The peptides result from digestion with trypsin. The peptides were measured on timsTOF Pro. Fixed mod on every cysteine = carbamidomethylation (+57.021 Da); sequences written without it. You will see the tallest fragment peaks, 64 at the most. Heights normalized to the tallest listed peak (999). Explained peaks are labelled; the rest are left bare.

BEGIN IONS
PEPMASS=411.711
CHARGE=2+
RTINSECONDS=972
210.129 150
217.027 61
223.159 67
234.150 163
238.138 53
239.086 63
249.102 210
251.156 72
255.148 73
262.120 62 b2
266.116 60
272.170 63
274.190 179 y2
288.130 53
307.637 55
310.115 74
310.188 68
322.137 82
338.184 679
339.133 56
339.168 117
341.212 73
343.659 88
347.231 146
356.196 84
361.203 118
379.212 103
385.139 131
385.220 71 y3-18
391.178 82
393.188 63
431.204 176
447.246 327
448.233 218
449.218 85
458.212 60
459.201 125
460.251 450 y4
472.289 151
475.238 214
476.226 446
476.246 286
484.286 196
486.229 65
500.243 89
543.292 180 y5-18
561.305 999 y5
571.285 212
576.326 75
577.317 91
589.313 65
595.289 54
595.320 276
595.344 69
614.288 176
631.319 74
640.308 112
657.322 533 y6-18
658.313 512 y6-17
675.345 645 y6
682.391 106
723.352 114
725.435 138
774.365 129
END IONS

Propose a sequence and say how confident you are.
FNTGEVR (probable, 95%)

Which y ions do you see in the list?
y2, y4, y5 and y6.